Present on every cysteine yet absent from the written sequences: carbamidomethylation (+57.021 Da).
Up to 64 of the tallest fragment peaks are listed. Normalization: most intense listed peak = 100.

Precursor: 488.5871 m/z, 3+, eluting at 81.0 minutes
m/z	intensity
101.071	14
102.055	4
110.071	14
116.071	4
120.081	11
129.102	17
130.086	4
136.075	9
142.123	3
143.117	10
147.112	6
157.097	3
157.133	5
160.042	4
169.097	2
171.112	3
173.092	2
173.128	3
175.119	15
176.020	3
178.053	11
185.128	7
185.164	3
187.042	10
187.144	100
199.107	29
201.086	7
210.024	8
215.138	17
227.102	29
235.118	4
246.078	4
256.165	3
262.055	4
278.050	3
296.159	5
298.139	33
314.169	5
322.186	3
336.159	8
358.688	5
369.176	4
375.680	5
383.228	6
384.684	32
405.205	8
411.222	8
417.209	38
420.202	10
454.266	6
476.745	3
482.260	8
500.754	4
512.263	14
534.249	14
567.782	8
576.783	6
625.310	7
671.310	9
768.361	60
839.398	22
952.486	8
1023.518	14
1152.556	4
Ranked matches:
1. TLPEALAPHETER	very high
Mods: none
Chemical formula: C63H102N18O22
Calculated monoisotopic mass: 1462.7416 Da
Mass error: -1.5 ppm
Explained intensity: 75%
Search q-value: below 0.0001
Source protein: NAD-dependent protein deacylase sirtuin-5, mitochondrial (Sirt5, Q8K2C6)
Assignments:
175.119 → y_1
405.205 → y_3
534.249 → y_4
671.310 → y_5
336.159 → y_5^2
768.361 → y_6
384.684 → y_6^2
839.398 → y_7
420.202 → y_7^2
952.486 → y_8
476.745 → y_8^2
1023.518 → y_9
1152.556 → y_10
576.783 → y_10^2
625.310 → y_11^2
417.209 → y_11^3
215.138 → b_2
375.680 → y_6-H2O^2
567.782 → y_10-H2O^2
187.144 → a_2
157.133 → internal AL-CO
169.097 → internal AP
173.092 → internal EA-CO
185.128 → internal AL
199.107 → internal PE-CO
201.086 → internal EA
227.102 → internal PE
235.118 → internal PH
256.165 → internal ALA
296.159 → internal EAL-H2O
298.139 → internal PEA
314.169 → internal EAL
411.222 → internal LPEA
482.260 → internal PEALA
102.055 → imm. E
110.071 → imm. H

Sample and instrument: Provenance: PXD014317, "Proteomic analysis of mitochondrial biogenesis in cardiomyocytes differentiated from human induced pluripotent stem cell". Organisms in this study: Homo sapiens and Mus musculus. Digest: trypsin. Instrument: Q Exactive.